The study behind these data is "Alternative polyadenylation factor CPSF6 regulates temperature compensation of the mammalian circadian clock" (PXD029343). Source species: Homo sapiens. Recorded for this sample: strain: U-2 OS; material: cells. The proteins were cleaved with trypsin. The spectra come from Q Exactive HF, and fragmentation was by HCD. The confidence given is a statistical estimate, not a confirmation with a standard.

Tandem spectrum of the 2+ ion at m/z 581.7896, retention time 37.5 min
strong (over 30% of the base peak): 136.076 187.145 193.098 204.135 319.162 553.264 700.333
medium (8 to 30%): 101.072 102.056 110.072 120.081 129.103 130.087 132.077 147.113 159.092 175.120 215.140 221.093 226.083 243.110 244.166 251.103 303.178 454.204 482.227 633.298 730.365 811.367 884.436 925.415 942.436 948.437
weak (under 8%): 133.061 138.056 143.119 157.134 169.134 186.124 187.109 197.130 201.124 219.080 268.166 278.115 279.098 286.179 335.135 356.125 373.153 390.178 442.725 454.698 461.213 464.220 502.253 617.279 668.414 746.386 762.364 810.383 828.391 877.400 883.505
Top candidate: TLAM(ox)LDEEPK
Certainty: 99%
PTMs: oxidation on M4
Chemical formula: C49H83N11O19S
Calculated mass: 1161.5587 Da
Explained intensity: 25%
Cleavages seen: 7 of 9
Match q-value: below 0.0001
Observed mass: 1161.565 Da
Order not fixed by the main ion series: T1-L2
Fragment ions:
mz,ion
102.06,immonium E
129.10,y1-H2O
130.09,y1-NH3
147.11,y1
187.15,a2
197.13,b2-H2O
215.14,b2
244.17,y2
268.17,b3-H2O
286.18,b3
502.25,y4
617.28,y5
730.37,y6
877.40,y7
884.44,y8-CH4SO
948.44,y8